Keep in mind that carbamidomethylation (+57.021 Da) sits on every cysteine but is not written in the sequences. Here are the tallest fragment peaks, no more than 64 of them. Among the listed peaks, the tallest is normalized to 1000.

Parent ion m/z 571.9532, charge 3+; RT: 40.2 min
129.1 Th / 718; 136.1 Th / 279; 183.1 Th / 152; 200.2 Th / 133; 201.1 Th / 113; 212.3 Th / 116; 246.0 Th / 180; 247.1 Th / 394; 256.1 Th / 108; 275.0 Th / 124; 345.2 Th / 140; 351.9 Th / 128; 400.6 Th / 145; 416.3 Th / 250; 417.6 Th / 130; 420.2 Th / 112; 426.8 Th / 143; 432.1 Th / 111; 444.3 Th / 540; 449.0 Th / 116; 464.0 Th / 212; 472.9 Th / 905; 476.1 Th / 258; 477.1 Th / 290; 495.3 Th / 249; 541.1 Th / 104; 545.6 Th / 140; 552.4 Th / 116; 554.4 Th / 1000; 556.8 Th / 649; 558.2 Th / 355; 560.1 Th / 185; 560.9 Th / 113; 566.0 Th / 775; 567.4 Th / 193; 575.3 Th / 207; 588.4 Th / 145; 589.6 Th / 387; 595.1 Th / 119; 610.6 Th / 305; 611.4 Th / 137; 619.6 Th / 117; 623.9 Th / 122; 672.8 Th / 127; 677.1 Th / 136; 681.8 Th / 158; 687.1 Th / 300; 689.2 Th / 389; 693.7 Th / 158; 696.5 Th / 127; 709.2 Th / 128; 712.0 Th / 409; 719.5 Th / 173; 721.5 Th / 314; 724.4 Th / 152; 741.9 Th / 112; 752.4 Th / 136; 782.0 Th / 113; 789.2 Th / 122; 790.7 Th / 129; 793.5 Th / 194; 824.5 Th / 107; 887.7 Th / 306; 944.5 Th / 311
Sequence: QYSDLYGPTTGDKIR
Confidence: 0.99
Other contenders: none
Mods: none; Molecular formula: C75H116N20O26; Cleavages seen: 9 of 14; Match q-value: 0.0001; From protein: Urease subunit alpha (ureC, A0A1S1P8W5); Residues: 8-22; Protein's organism: Methylorubrum extorquens; Stretches of unproven order: S3-D4, P8-T9, G11-D12, K13-R15
Marked peaks:
  554.4 y_10 2+
  472.9 y_9 2+
  566.0 precursor-H2O 3+
  444.3 y_8 2+
  712.0 y_13 2+
  689.2 y_6
  944.5 y_9
  887.7 y_8
  610.6 y_11 2+
  477.1 b_4-NH3
  136.1 Y immonium
  416.3 y_3
  793.5 y_14 2+
  588.4 y_5
  752.4 b_6-H2O

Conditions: Organism of origin: Methylorubrum extorquens PA1. Experimental condition: strain: PA1; material: bacterial cells; setting: in planta (Arabidopsis thaliana phyllosphere). The peptides come from proteins digested with trypsin. Note that the data were acquired on Orbitrap Fusion with HCD fragmentation. Expect fragment mass errors of up to 0.5 m/z.